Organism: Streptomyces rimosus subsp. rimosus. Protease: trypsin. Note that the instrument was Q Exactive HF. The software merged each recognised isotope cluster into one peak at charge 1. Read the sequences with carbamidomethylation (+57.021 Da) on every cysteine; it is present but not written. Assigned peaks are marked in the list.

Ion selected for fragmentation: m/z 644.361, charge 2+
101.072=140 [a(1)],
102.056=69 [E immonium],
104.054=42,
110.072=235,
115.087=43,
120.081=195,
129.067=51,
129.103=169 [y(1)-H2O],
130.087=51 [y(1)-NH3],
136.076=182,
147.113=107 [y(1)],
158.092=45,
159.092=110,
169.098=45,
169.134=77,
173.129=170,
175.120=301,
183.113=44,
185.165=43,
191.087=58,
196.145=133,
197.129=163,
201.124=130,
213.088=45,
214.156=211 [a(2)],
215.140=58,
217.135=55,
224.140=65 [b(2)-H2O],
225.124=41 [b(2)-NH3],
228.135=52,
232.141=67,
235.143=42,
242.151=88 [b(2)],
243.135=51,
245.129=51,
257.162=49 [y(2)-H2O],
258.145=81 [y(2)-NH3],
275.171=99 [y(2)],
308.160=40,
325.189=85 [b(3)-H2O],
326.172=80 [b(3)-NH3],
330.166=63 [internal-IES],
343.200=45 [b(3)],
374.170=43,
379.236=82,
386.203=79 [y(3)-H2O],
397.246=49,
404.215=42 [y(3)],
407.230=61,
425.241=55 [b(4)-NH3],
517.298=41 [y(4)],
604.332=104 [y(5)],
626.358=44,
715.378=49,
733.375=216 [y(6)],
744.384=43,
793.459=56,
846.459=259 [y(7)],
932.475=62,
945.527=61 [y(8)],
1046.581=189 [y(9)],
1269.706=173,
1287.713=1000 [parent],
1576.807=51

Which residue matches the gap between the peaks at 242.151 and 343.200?
The residue matching the gap of 101.049 is threonine (T), residue mass 101.048.

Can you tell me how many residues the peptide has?
Number of residues: 11.

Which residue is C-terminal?
K, lysine.

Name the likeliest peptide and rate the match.
QLTVIESLEQK, 99%